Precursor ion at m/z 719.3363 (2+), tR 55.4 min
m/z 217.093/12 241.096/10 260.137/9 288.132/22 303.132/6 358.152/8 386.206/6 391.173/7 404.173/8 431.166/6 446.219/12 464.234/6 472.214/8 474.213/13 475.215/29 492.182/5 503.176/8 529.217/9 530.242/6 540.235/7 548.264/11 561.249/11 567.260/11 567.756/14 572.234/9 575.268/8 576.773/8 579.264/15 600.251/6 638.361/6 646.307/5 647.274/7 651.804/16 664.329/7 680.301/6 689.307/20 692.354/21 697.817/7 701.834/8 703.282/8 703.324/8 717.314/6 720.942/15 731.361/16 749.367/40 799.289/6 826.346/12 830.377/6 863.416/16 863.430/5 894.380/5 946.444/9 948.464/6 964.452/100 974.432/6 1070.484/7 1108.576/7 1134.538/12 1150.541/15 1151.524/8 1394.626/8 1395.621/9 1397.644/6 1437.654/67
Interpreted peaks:
964.452,y9
749.367,y7
288.132,b3
692.354,y6
689.307,b6
731.361,y7-H2O
863.416,y8
1150.541,y10
579.264,y5
567.756,y10-NH3^2 iso1
474.213,b4
446.219,y4-H2O
567.260,y10-NH3^2
561.249,y5-H2O
260.137,a3
946.444,y9-H2O
575.268,b5
464.234,y4
974.432,b9
386.206,internal TNGI
Proposed peptides:
* AS[Dehydrated]FWTNGIDSETK, 85%
Modified residues: dehydration on S2
Formula: C64H92N16O22
Precursor mass error: +0.6 ppm
Stretches of unproven order: A1-F3, S10-K13

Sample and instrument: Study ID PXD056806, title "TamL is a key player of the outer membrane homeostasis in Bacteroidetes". Material from Flavobacterium johnsoniae was analysed. Sample conditions: medium: CYE medium. Peptides were generated by digestion with trypsin. Instrument: timsTOF Pro.